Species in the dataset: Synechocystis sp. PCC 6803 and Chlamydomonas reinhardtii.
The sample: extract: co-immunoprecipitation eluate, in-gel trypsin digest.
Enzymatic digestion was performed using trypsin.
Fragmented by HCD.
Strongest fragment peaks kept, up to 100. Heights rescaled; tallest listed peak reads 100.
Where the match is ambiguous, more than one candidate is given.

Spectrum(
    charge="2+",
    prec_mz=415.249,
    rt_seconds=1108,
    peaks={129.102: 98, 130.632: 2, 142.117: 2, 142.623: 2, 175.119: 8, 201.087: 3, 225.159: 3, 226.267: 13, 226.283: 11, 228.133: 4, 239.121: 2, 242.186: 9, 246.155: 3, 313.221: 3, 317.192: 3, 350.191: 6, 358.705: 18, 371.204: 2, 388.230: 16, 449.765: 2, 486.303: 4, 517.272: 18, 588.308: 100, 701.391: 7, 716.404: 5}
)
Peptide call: LKAEAAAR (confidence 99%)
Modified residues: none
Formula: C35H64N12O11
Share of listed intensity explained: 57%
Bond coverage: 7 of 7
Precursor neutral mass: 828.483 Da
Annotation: 175.119 y1, 201.087 int. AE, 225.159 b2-NH3, 242.186 b2, 246.155 y2, 313.221 b3, 317.192 y3, 350.191 y7-NH3++, 358.705 y7++, 371.204 y4-NH3, 388.230 y4, 517.272 y5, 588.308 y6, 716.404 y7